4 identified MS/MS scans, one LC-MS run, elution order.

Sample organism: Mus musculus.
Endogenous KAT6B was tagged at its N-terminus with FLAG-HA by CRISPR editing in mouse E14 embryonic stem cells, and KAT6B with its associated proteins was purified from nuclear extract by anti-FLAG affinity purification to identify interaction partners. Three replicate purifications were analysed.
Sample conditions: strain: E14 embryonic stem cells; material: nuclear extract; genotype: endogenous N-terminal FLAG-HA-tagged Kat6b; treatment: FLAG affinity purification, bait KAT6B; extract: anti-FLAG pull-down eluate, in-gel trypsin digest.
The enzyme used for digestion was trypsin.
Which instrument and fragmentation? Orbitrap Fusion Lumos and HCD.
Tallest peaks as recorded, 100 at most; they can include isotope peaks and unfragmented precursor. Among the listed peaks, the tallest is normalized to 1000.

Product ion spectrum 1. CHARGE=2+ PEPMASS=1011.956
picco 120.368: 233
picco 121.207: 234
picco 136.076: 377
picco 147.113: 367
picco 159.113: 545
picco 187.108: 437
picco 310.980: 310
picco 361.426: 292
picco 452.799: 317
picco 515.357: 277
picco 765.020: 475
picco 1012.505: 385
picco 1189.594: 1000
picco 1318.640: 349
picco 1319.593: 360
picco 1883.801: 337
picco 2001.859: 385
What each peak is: 1189.594 = y10, 159.113 = a2, 187.108 = b2, 147.113 = y1, 1318.640 = y11
Interpretation: SVEEEMELQEETLEAEK [0.90]
Mods: none | Formula: C83H135N19O37S | Bonds covered: 4 of 16 | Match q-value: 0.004

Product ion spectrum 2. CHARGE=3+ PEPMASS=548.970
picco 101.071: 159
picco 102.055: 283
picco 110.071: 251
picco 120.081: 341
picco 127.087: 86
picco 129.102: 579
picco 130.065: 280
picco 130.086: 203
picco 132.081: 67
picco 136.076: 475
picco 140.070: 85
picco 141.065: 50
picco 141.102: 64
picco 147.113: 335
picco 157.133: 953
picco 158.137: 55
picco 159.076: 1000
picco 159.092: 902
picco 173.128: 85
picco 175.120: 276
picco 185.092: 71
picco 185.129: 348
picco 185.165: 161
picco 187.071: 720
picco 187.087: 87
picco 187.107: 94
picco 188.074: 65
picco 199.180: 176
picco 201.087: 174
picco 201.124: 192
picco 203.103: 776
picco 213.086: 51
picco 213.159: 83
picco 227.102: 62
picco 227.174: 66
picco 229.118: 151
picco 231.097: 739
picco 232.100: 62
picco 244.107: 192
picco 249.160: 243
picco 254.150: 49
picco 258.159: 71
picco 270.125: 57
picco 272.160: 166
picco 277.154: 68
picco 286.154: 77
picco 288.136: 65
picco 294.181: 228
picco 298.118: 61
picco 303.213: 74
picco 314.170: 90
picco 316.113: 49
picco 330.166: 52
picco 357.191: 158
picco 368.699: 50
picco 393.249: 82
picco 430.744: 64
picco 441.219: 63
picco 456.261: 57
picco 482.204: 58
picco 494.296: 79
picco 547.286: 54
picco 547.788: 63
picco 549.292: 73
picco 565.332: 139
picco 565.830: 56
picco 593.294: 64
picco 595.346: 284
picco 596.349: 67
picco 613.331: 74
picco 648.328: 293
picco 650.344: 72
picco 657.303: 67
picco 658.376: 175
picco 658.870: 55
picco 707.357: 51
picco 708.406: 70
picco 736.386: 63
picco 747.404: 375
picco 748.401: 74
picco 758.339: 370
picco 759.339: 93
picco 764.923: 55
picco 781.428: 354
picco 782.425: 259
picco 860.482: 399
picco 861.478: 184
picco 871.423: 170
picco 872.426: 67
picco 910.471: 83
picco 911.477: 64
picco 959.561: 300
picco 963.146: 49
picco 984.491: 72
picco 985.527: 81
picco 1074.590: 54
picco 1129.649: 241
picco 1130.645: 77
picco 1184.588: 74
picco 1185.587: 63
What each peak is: 159.092 = immonium W, 203.103 = a2, 231.097 = b2, 860.482 = y7, 747.404 = y6, 959.561 = y8, 648.328 = y5, 102.055 = immonium E, 175.120 = y1, 1129.649 = y10, 861.478 = y7 iso1, 658.376 = y11++, 357.191 = WGL internal, 565.332 = y10++, 1130.645 = y10 iso1, 748.401 = y6 iso1, 303.213 = y2, 430.744 = y7++, 232.100 = b2 iso1, 456.261 = VWGL internal, 565.830 = y10++ iso1, 330.166 = b3, 213.086 = b2-H2O
Interpretation: TEVWGLVLVSEEKR [0.99]
Mods: none | Formula: C74H121N19O23 | Bonds covered: 9 of 13 | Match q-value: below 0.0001

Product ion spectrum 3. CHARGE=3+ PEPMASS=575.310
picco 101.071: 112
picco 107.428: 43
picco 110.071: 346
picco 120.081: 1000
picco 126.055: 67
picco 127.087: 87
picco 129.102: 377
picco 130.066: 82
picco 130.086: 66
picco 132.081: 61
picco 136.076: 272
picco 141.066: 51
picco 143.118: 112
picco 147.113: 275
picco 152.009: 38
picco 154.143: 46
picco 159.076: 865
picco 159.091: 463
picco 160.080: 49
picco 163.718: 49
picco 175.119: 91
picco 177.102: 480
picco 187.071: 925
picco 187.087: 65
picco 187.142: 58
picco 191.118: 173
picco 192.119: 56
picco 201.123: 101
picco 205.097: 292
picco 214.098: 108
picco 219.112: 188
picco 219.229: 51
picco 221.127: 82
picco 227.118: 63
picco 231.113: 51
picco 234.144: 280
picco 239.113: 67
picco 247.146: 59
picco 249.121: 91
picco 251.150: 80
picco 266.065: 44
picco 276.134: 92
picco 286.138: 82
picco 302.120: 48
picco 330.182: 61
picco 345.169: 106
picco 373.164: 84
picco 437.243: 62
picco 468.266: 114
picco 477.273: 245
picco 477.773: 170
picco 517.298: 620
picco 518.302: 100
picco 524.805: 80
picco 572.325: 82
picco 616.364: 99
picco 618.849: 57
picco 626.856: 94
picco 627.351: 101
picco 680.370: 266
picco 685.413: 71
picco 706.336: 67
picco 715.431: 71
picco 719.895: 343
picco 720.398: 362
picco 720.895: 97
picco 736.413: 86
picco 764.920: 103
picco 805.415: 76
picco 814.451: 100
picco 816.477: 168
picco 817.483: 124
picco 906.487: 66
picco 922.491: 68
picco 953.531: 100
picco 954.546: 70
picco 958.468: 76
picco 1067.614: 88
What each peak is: 187.071 = b2, 159.076 = a2, 517.298 = y5, 159.091 = immonium W, 129.102 = y1-H2O, 720.398 = y12++ iso1, 110.071 = immonium H, 719.895 = y12++, 234.144 = y2, 147.113 = y1, 477.273 = y9++, 477.773 = y9++ iso1, 816.477 = y8, 817.483 = y8 iso1, 468.266 = y9-H2O++, 345.169 = WW-CO internal, 201.123 = TV internal, 518.302 = y5 iso1, 953.531 = y9, 616.364 = y6, 720.895 = y12++ iso2, 626.856 = y11++, 373.164 = WW internal, 286.138 = b3, 251.150 = LH internal, 524.805 = y10-H2O++, 715.431 = y7, 239.113 = HT internal, 130.086 = y1-NH3, 160.080 = a2 iso1
Interpretation: DAVWWLHTVVPSVSK [0.99]
Mods: none | Formula: C82H122N20O21 | Bonds covered: 10 of 14 | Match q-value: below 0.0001

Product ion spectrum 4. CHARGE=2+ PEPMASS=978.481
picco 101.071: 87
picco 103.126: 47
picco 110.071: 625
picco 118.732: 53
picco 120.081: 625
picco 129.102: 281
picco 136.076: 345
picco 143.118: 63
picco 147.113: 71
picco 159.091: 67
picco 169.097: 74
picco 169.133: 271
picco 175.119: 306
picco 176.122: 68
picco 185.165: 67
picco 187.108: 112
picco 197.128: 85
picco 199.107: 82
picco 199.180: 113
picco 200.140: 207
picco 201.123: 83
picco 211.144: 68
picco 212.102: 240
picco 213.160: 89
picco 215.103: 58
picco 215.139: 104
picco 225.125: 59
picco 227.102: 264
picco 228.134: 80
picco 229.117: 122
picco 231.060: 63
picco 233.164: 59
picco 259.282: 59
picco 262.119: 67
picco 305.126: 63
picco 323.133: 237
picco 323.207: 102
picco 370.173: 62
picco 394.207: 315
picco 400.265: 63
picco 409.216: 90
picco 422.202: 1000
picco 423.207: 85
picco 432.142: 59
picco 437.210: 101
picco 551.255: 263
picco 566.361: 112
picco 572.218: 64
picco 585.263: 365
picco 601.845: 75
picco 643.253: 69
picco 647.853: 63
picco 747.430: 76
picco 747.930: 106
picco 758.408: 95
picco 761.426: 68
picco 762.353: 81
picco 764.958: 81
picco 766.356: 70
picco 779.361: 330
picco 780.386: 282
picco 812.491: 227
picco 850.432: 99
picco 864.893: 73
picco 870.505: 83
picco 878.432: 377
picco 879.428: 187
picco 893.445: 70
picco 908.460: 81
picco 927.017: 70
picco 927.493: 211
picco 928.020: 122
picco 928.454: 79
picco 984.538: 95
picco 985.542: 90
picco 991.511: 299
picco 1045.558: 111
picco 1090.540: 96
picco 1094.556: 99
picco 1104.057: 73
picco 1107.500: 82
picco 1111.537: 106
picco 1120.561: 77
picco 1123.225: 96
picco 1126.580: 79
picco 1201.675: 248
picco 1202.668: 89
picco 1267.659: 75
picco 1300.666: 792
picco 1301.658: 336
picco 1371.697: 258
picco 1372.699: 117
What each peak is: 422.202 = b4, 1300.666 = y10, 110.071 = immonium H, 120.081 = immonium F, 585.263 = b5, 136.076 = immonium Y, 1301.658 = y10 iso1, 394.207 = a4, 175.119 = y1, 780.386 = y6, 1371.697 = y11, 323.133 = b3, 1372.699 = y11 iso1, 1090.540 = y8, 101.071 = immonium Q, 423.207 = b4 iso1, 176.122 = y1 iso1, 305.126 = b3-H2O
Interpretation: (pyro)-QNPVYAPLYFPEELHR [0.90]
Mods: cyclisation to pyroglutamate on the N-terminus | Formula: C93H130N22O25 | Bonds covered: 7 of 15 | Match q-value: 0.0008